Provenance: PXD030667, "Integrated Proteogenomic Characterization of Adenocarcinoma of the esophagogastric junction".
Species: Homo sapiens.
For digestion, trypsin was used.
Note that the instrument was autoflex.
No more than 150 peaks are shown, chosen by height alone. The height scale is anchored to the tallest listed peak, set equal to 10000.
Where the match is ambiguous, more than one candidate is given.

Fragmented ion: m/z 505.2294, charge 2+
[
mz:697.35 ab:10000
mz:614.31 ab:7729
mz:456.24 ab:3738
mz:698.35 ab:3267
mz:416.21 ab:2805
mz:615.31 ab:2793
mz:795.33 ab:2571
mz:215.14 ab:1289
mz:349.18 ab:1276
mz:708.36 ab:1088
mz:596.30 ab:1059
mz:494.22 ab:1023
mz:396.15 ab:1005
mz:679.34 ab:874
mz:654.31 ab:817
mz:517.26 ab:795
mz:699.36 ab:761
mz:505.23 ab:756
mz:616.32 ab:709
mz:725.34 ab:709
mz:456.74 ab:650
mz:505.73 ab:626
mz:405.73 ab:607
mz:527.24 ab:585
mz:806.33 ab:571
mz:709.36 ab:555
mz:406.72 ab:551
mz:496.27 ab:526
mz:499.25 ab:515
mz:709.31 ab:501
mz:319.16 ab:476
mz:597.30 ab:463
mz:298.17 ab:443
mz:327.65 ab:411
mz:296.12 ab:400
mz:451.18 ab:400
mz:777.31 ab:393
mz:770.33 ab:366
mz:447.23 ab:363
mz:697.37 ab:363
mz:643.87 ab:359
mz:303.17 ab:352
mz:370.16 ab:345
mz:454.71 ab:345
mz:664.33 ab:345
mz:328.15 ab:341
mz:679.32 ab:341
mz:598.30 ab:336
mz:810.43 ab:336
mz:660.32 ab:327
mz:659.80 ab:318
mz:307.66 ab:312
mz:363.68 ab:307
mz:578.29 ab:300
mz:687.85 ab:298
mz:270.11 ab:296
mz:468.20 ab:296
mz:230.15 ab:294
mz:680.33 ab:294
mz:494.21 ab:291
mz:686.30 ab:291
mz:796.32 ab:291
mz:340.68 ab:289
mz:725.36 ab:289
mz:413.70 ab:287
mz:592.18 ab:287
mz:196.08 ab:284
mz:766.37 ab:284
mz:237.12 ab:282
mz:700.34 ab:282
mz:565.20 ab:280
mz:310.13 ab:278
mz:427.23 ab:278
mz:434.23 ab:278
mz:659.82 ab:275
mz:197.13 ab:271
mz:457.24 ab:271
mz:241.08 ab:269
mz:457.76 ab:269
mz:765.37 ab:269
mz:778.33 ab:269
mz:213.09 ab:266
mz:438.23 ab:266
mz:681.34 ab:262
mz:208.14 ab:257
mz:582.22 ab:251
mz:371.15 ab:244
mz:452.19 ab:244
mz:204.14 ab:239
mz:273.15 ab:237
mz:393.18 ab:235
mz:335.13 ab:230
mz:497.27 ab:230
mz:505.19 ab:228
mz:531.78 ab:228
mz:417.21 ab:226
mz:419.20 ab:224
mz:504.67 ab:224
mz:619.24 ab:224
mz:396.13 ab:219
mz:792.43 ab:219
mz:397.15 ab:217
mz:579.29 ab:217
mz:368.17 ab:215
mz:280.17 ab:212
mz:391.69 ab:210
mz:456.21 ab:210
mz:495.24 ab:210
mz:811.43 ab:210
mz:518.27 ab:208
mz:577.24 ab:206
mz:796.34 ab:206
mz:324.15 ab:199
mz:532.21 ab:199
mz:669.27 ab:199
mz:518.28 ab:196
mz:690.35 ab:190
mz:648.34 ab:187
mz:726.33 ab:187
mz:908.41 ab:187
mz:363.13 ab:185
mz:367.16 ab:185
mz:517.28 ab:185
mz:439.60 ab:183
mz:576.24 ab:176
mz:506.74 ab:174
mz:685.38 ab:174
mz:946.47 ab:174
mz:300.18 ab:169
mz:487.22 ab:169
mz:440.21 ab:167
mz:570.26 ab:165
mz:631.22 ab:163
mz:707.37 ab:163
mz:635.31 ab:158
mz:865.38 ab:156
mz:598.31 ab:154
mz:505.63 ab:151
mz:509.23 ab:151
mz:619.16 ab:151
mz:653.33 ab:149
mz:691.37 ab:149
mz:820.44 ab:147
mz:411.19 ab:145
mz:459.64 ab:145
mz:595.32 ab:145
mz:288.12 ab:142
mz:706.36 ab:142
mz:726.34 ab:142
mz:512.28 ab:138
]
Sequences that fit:
1) TLT[Phospho]PTPDGK [very high, 99%]
Modifications: phosphorylation on T3
Elemental formula: C40H69N10O18P
Mass error: -8.6 ppm
Share of listed intensity explained: 62%
Protein match: Rho guanine nucleotide exchange factor 1 (ARHGEF1, Q92888)
Residues: 693-701
Taxon: Homo sapiens
Fragment ions: 204.14 -> y2, 319.16 -> y3, 416.21 -> y4, 517.26 -> y5, 614.31 -> y6, 307.66 -> y6^2+, 795.33 -> y7, 908.41 -> y8, 454.71 -> y8^2+, 215.14 -> b2, 396.15 -> b3, 806.33 -> b7, 499.25 -> y5-H2O, 596.30 -> y6-H2O, 597.30 -> y6-NH3, 697.35 -> y7-H3PO4, 777.31 -> y7-H2O, 349.18 -> y7-H3PO4^2+, 810.43 -> y8-H3PO4, 405.73 -> y8-H3PO4^2+, 197.13 -> b2-H2O, 298.17 -> b3-H3PO4, 496.27 -> b5-H3PO4, 576.24 -> b5-H2O, 708.36 -> b7-H3PO4, 765.37 -> b8-H3PO4, 456.24 -> parent-H3PO4^2+, 213.09 -> internal PD, 411.19 -> internal PTPD, 397.15 -> b3 M+1, 417.21 -> y4 M+1, 456.74 -> parent-H3PO4^2+ M+1, 457.24 -> parent-H3PO4^2+ M+2, 497.27 -> b5-H3PO4 M+1, 518.27 -> y5 M+1, 598.30 -> y6-NH3 M+1, 615.31 -> y6 M+1, 698.35 -> y7-H3PO4 M+1, 699.36 -> y7-H3PO4 M+2, 709.36 -> b7-H3PO4 M+1, 796.32 -> y7 M+1, 811.43 -> y8-H3PO4 M+1